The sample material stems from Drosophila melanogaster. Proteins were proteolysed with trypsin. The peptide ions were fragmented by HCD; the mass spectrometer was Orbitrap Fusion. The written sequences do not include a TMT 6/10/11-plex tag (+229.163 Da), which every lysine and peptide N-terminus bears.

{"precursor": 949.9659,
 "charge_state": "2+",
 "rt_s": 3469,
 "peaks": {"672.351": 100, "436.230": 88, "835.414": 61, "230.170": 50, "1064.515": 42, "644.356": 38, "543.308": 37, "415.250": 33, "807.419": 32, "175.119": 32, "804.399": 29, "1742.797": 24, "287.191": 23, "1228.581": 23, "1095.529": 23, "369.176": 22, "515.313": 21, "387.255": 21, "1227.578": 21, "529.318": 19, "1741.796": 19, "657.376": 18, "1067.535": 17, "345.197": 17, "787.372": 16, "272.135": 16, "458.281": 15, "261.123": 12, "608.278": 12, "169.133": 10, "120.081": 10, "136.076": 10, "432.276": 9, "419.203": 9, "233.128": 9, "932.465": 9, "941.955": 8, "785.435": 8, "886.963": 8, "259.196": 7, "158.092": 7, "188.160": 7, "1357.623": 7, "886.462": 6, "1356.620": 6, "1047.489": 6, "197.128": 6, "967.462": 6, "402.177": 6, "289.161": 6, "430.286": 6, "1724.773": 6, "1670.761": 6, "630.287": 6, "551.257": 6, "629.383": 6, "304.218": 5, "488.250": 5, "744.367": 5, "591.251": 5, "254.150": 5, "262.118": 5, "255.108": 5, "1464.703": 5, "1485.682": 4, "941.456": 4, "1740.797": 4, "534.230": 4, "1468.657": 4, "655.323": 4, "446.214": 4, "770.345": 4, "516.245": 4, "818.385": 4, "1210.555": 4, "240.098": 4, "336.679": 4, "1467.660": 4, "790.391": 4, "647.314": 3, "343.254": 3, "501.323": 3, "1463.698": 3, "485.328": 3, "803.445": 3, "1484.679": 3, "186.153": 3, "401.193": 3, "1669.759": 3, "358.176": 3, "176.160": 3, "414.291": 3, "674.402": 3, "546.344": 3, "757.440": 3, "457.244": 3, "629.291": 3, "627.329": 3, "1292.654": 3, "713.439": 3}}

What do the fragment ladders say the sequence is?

The precursor at m/z 949.9659, charge 2+, has a neutral mass of 1897.917 Da.

Beginning at water plus a proton (19.018), read the y ions from the C-terminus:
y1 175.119: +156.101 = R
y2 289.161: +114.042 = N
y3 436.230: +147.069 = F
y4 551.257: +115.027 = D
y5 608.278: +57.021 = G
y7 804.399: +196.121 = possibly P + V (order not shown)
y8 967.462: +163.063 = Y
y9 1064.515: +97.053 = P
y10 1227.578: +163.063 = Y
y11 1356.620: +129.042 = E
y12 1484.679: +128.059 = Q
Last y ion to MH+: 414.25 = possibly A + N, or G + Q, after taking off the terminal +229.16 (order not shown)

b series from the N-terminal end, starting value H+ (1.007):
b1 287.191: +286.184 = G with the terminal +229.16
b2 415.250: +128.059 = Q
b3 543.308: +128.058 = Q
b4 672.351: +129.043 = E
b5 835.414: +163.063 = Y
b6 932.465: +97.051 = P
b7 1095.529: +163.064 = Y
b? 1463.698: +368.169 = residues left unassigned
From the last b ion up to MH+ less water: 417.22 = residues left unassigned

Together the steps give GQQEYPY[196.121]GDFNR, with each open stretch written as its mass.

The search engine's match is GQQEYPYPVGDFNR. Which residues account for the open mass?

196.121 = PV (calculated 196.121)
Total: 1897.916 Da calculated, 1897.917 Da from the precursor.

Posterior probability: 99%
Peaks accounted for: [(120.081, "immonium F"), (136.076, "immonium Y"), (158.092, "y1-NH3"), (169.133, "internal PV-CO"), (175.119, "y1"), (197.128, "internal PV"), (230.170, "tag ion"), (233.128, "internal YP-CO"), (254.150, "internal PVG"), (259.196, "a1"), (261.123, "internal YP"), (262.118, "internal FN"), (272.135, "y2-NH3"), (287.191, "b1"), (289.161, "y2"), (358.176, "internal PYP"), (369.176, "internal PVGD"), (387.255, "a2"), (415.250, "b2"), (419.203, "y3-NH3"), (436.230, "y3"), (457.244, "internal PYPV"), (515.313, "a3"), (516.245, "internal PVGDF"), (534.230, "y4-NH3"), (543.308, "b3"), (551.257, "y4"), (591.251, "y5-NH3"), (608.278, "y5"), (629.291, "internal PYPVGD"), (630.287, "internal PVGDFN"), (644.356, "a4"), (655.323, "b4-NH3"), (672.351, "b4"), (787.372, "y7-NH3"), (804.399, "y7"), (807.419, "a5"), (818.385, "b5-NH3"), (835.414, "b5"), (932.465, "b6"), (941.456, "parent-NH3^2"), (941.955, "parent-NH3^2 13C"), (967.462, "y8"), (1047.489, "y9-NH3"), (1064.515, "y9"), (1067.535, "a7"), (1095.529, "b7"), (1210.555, "y10-NH3"), (1227.578, "y10"), (1228.581, "y10 13C"), (1356.620, "y11"), (1357.623, "y11 13C"), (1463.698, "b11"), (1464.703, "b11 13C"), (1467.660, "y12-NH3"), (1468.657, "y12-NH3 13C"), (1484.679, "y12"), (1485.682, "y12 13C")]